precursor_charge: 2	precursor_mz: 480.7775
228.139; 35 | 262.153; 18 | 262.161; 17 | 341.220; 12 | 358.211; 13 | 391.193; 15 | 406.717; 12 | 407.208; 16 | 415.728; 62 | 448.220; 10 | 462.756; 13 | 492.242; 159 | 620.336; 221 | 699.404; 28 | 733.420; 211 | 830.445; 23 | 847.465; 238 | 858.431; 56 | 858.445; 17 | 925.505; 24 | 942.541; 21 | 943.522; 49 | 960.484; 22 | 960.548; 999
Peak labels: 262.153 (y2) | 341.220 (b3) | 358.211 (y6-H2O^2) | 391.193 (y3) | 492.242 (y4) | 620.336 (y5) | 699.404 (b6) | 733.420 (y6) | 830.445 (y7-NH3) | 847.465 (y7) | 960.548 (parent)
Possible sequences:
#1 LNLKTESR [0.99]
Chemical formula: C40H73N13O14
Calculated mass: 959.5400 Da
Mass error: +0.5 ppm
Intensity explained: 85%
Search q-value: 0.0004
Order not shown by the fragments: S7-R8

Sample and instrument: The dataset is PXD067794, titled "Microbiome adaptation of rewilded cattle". Derived from Bos taurus. Experimental condition: material: feces; setting: rewilded free-ranging herd, forest and coastal foraging; extract: microbial cell protein, in-gel tryptic digest. The protein sample was treated with trypsin for digestion. The instrument was timsTOF Pro.